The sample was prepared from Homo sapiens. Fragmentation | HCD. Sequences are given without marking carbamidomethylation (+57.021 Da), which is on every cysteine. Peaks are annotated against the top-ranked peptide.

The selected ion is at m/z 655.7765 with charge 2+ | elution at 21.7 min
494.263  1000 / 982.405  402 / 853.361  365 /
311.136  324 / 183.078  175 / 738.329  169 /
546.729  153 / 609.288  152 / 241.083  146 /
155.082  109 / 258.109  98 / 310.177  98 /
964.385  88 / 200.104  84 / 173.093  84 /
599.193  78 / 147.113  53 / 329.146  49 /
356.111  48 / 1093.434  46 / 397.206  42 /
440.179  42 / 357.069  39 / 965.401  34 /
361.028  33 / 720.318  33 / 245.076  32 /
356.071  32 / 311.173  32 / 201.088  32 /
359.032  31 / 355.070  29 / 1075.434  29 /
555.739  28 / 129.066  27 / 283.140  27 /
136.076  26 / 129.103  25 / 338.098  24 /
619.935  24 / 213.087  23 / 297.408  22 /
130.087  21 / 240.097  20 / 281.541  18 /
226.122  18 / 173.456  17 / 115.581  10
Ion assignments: 147.113 [y1+ +K]; 310.177 [y2+ +Y]; 397.206 [y3+ +S]; 494.263 [y4+ +P]; 609.288 [y5+ +D]; 738.329 [y6+ +E]; 853.361 [y7+ +D]; 982.405 [y8+ +E]; 555.739 [y9++ +Q]; 201.088 [b2+ +EA]; 329.146 [b3+ +Q]; 129.103 [y1-H2O+]; 130.087 [y1-NH3+]; 720.318 [y6-H2O+]; 964.385 [y8-H2O+]; 1093.434 [y9-NH3+]; 546.729 [y9-H2O++]; 183.078 [b2-H2O+]; 311.136 [b3-H2O+]; 440.179 [b4-H2O+]; 173.093 [a2+]; 200.104 [internal-AQ]; 213.087 [internal-DP]; 240.097 [internal-QE-H2O]; 245.076 [internal-ED]; 258.109 [internal-QE]; 136.076 [imm(Y)]
ID: EAQEDEDPSYK
Chance of being right: 99%
Molecular formula: C54H79N13O25 | Precursor error: +5.7 ppm | Explained intensity: 82%